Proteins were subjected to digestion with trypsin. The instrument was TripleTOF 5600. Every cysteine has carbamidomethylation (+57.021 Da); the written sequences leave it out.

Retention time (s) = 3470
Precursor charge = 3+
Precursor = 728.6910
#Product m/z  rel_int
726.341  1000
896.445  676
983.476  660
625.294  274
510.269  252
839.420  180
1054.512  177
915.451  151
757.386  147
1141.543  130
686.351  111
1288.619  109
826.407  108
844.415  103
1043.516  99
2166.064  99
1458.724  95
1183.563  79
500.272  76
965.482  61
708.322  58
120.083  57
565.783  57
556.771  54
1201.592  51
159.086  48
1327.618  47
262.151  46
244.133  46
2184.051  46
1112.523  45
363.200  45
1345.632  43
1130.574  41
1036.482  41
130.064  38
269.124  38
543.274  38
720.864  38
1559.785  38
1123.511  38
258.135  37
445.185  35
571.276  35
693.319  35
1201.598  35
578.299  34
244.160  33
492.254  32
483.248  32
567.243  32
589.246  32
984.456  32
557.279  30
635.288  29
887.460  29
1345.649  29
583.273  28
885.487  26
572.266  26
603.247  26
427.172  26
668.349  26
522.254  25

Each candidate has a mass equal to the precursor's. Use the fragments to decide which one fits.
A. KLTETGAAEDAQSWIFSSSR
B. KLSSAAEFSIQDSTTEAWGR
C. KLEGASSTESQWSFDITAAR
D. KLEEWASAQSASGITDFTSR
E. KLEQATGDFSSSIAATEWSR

Candidate D.

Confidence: 0.99
Fragment ions: {"y(2)": 262.151, "y(3)": 363.200, "y(4)": 510.269, "y(5)": 625.294, "y(6)": 726.341, "y(7)": 839.420, "y(8)": 896.445, "y(9)": 983.476, "y(10)": 1054.512, "y(11)": 1141.543, "y(11)^2+": 571.276, "b(4)": 500.272, "b(5)": 686.351, "b(6)": 757.386, "b(7)": 844.415, "b(8)": 915.451, "b(9)": 1043.516, "b(9)^2+": 522.254, "b(10)^2+": 565.783, "b(11)": 1201.592, "b(12)": 1288.619, "b(13)": 1345.632, "b(14)": 1458.724, "b(15)": 1559.785, "y(4)-18": 492.254, "y(6)-18": 708.322, "y(9)-18": 965.482, "b(4)-17": 483.248, "b(5)-18": 668.349, "b(7)-18": 826.407, "b(10)-18": 1112.523, "b(10)-18^2+": 556.771, "b(11)-18": 1183.563, "b(13)-18": 1327.618, "b(14)-18^2+": 720.864, "a(8)": 887.460, "p": 2184.051, "immonium F": 120.083}